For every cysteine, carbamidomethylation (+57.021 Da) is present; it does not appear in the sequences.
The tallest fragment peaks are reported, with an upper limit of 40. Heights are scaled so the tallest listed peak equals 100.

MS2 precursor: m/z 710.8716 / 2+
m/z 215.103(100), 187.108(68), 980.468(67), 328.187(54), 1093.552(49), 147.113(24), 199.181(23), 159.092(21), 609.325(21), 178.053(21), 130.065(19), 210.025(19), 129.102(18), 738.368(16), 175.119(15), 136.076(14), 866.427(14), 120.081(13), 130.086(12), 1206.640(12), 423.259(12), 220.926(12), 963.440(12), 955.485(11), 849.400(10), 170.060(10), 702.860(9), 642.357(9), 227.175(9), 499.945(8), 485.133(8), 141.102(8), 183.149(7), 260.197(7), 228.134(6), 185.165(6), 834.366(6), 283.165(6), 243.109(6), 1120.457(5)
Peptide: DVIINQEGEYIK (confidence 0.99)
Precursor error: +2.9 ppm | Bond coverage: 9 of 11 | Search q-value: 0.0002 | Source protein: Echinoderm microtubule-associated protein-like 4 (EML4, Q9HC35) | Taxon: Homo sapiens | Precursor neutral mass: 1419.729 Da | Residues the ladder does not order: D1-V2, G8-E9
Fragment annotation:
m/z 215.103(100) b2, 187.108(68) a2, 980.468(67) y8, 328.187(54) b3, 1093.552(49) y9, 147.113(24) y1, 199.181(23) internal II-CO, 159.092(21) unknown, 609.325(21) y5, 178.053(21) unknown, 130.065(19) unknown, 210.025(19) unknown, 129.102(18) y1-H2O, 738.368(16) y6, 175.119(15) unknown, 136.076(14) imm Y, 866.427(14) y7, 120.081(13) unknown, 130.086(12) y1-NH3, 1206.640(12) y10, 423.259(12) y3, 220.926(12) unknown, 963.440(12) y8-NH3, 955.485(11) unknown, 849.400(10) y7-NH3, 170.060(10) unknown, 702.860(9) unknown, 642.357(9) unknown, 227.175(9) internal II, 499.945(8) unknown, 485.133(8) unknown, 141.102(8) unknown, 183.149(7) unknown, 260.197(7) y2, 228.134(6) internal IN, 185.165(6) unknown, 834.366(6) unknown, 283.165(6) unknown, 243.109(6) internal NQ, 1120.457(5) unknown

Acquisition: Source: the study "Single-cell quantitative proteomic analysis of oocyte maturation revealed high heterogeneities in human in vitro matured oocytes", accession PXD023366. The sample originates from Homo sapiens. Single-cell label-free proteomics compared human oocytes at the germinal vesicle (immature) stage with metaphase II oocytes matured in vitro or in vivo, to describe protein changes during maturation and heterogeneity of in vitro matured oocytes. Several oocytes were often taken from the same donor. Experimental condition: material: oocyte (single cell); time: germinal vesicle stage; treatment: none (immature). The protease used was trypsin. The mass spectrometer used was Q Exactive HF, with HCD as the fragmentation method.